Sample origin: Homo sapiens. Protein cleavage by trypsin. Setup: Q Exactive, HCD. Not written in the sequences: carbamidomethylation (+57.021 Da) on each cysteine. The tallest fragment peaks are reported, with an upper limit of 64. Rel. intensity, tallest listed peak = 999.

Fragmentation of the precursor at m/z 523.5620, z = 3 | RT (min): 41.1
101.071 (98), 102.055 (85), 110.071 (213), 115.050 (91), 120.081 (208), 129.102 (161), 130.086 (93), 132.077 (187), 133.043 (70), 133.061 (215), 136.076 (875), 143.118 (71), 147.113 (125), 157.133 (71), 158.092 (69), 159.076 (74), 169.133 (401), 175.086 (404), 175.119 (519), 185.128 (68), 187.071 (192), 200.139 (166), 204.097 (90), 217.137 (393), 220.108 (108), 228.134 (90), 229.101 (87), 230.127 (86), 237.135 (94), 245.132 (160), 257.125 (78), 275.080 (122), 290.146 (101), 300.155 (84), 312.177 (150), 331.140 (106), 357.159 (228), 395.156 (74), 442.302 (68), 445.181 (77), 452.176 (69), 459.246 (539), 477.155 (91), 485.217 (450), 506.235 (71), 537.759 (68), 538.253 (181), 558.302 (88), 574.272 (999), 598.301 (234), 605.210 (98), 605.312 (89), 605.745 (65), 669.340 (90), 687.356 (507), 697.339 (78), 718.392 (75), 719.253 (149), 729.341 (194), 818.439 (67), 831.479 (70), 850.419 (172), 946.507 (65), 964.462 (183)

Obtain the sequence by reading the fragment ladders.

A precursor at m/z 523.5620 with charge 3+ means a neutral mass of 1567.664 Da.

y ions read from the C-terminal end; the starting point is water plus a proton (19.018):
y1 175.119: +156.101 = R
y2 312.177: +137.058 = H
y3 459.246: +147.069 = F
y4 574.272: +115.026 = D
y5 687.356: +113.084 = L/I
y6 850.419: +163.063 = Y
y7 964.462: +114.043 = N
Final y -> MH+: 604.21 = an open gap

b-ion ladder, read starting at the N-terminus, from a single proton (1.007):
b2 275.080: +274.073 = a gap (could be C(+57.02) + N, in either order)
b ion 477.155: +202.075 = a gap (could be A + M, or D + S, in either order)
b ion 605.210: +128.055 = Q
b ion 719.253: +114.043 = N

That gives <274.073><202.075>QNYLDFHR; these steps do not settle the rest. Each L may be isoleucine.

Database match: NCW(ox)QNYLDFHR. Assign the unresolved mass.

The gap of 274.073 is NC(cam), calculated 274.074.
The gap of 202.075 is W(ox), calculated 202.074.
Whole peptide: calculated 1567.663 Da, measured 1567.664.

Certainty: 90%
Annotation:
ion	m/z
y4	574.272
Imm-Y	136.076
y3	459.246
y1	175.119
y5	687.356
Imm-H	110.071
Imm-F	120.081
y7	964.462
y8-NH3++	538.253
y6	850.419
y2	312.177
b5	719.253
b2	275.080
internal-W(ox)Q	331.140
Imm-Q	101.071
b4	605.210
b3	477.155
y5-H2O	669.340
y3++	230.127
internal-W(ox)QN	445.181
Imm-C(cam)	133.043
y1-NH3	158.092
y8-H2O++	537.759